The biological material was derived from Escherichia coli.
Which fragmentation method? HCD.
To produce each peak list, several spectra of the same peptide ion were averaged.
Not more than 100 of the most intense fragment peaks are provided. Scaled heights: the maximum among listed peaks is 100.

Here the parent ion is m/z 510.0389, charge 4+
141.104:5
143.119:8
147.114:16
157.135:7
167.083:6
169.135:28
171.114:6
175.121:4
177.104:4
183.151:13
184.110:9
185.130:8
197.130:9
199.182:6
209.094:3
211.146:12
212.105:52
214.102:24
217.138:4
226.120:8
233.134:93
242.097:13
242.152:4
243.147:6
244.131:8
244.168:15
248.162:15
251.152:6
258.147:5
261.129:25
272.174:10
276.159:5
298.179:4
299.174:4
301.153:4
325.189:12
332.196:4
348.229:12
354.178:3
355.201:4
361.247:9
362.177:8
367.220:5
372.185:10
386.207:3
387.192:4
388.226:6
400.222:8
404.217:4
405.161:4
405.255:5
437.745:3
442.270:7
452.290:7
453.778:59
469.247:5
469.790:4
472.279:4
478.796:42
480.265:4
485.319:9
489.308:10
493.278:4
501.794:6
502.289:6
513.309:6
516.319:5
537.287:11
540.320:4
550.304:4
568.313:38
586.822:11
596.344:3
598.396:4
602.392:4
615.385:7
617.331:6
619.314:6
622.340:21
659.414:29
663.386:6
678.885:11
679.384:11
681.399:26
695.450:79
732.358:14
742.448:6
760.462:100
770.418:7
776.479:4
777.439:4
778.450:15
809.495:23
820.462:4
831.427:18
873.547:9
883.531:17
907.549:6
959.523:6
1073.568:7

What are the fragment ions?
y(1)+ +K 147.114
y(2)+ +E 276.159
y(3)+ +Q 404.217
y(5)+ +NV 617.331
y(6)+ +D 732.358
y(7)+ +V 831.427
y(8)+ +K 959.523
y(8)++ 480.265
y(9)+ +N 1073.568
y(9)++ 537.287
y(10)++ +V 586.822
y(11)++ +A 622.340
y(12)++ +L 678.885
b(3)+ +DGK 301.153
b(5)+ +AP 469.247
b(6)+ +V 568.313
b(7)+ +I 681.399
y(2)-H2O+ 258.147
y(3)-H2O+ 386.207
y(3)-NH3+ 387.192
b(4)-H2O+ 354.178
b(5)-H2O++ 226.120
b(6)-H2O+ 550.304
b(7)-H2O+ 663.386
b(7)-H2O++ 332.196
b(8)-H2O+ 776.479
a(6)+ 540.320
y(12)++ isotope 679.384

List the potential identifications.
  DGKAPVILAVNKVDNVQEK [0.99]

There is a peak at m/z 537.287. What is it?
The m/z 537.287 peak is y(9)++, meaning the last 9 residues (NKVDNVQEK), charge 2+.

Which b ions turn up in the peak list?
b3, b5, b6 and b7.

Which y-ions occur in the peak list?
y1, y2, y3, y5, y6, y7, y8, y9, y10, y11 and y12.